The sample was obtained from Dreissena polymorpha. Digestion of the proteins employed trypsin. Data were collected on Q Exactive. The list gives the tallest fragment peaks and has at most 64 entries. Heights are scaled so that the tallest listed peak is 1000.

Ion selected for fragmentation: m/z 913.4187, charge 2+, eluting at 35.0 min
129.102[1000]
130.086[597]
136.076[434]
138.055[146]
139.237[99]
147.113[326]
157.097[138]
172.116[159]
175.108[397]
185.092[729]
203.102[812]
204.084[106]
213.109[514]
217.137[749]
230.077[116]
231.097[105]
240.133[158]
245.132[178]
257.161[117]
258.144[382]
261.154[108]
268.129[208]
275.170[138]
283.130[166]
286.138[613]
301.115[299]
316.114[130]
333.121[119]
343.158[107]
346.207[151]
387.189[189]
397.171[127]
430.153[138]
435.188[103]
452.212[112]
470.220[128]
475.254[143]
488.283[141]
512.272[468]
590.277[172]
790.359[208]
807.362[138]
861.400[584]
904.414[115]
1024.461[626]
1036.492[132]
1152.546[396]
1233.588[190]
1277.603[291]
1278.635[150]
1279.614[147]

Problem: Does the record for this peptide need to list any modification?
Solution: No modifications to list.

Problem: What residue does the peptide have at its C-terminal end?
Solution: Lysine, K.

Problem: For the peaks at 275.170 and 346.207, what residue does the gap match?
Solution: The gap is 71.037, which matches alanine (A), residue mass 71.037.

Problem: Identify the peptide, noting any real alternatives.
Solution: MINDAEKYAAEDEAQK 99%

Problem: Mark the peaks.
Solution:
129.102  y1-18
130.086  y1-17
136.076  imm(Y)
147.113  y1
217.137  a2
245.132  b2
257.161  y2-18
258.144  y2-17
275.170  y2
301.115  int(NDA)
316.114  int(DAE)
346.207  y3
435.188  int(YAAE)
475.254  y4
590.277  y5
790.359  y7
861.400  y8
904.414  parent-18^2
1024.461  y9
1036.492  b9
1152.546  y10